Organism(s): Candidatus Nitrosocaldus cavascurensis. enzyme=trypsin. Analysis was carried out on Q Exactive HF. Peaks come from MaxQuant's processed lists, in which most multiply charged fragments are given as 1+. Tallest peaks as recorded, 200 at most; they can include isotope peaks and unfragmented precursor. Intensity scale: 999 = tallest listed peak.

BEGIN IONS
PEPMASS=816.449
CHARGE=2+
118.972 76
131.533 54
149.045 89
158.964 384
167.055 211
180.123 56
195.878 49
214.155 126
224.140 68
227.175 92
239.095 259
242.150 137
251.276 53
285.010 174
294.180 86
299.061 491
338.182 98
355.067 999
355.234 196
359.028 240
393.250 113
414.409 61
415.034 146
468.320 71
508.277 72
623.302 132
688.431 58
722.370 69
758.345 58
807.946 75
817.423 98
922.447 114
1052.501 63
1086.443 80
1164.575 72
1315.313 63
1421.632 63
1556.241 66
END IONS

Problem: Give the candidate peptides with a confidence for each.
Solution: {"QLLLIEEAVN(deam)DVFK": "99%"}

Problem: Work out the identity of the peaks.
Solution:
- 294.180: y2
- 393.250: y3
- 508.277: y4
- 623.302: y5
- 722.370: y6
- 922.447: y8
- 1164.575: y10
- 242.150: b2
- 355.234: b3
- 468.320: b4
- 224.140: b2-H2O
- 214.155: a2

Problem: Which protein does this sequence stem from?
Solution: V-type proton ATPase subunit E (atpE, A0A2K5ANP8), residues 80 to 93.

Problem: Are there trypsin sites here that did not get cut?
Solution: None present.

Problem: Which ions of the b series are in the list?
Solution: b2, b3 and b4.

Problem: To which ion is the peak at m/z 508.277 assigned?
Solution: The signal at m/z 508.277 is annotated y4: the last 4 residues (DVFK), charge 1+.